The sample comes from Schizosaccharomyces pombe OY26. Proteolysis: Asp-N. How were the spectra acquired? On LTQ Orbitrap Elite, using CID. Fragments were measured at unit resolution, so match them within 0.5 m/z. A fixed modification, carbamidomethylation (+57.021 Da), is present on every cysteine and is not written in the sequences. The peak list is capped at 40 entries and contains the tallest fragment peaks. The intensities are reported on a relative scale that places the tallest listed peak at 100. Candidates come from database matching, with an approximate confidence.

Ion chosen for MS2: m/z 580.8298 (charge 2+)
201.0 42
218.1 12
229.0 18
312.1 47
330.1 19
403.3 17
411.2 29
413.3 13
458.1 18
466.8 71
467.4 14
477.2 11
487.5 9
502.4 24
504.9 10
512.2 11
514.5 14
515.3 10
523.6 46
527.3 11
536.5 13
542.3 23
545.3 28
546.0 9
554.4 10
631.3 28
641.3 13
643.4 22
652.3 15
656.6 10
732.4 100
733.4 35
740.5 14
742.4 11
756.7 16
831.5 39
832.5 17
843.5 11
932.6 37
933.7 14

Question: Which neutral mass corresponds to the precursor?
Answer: Evaluating 2 × (m/z − 1.00728) gives 1159.645 Da.

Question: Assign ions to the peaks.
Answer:
218.1  y2
403.3  y4
502.4  y5
631.3  y6
732.4  y7
831.5  y8
932.6  y9
466.8  y9^2+
523.6  y10^2+
229.0  b2
330.1  b3
312.1  b3-H2O
411.2  b4-H2O
512.2  b5-H2O
641.3  b6-H2O
201.0  a2
733.4  y7 isotope
832.5  y8 isotope
933.7  y9 isotope

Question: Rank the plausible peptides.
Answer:
  DLTVTEVGKKA (confident)

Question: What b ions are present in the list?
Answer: b2 and b3.

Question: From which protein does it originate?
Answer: Large ribosomal subunit protein eL38A (rpl3801, Q9USR7), residues 64 to 74.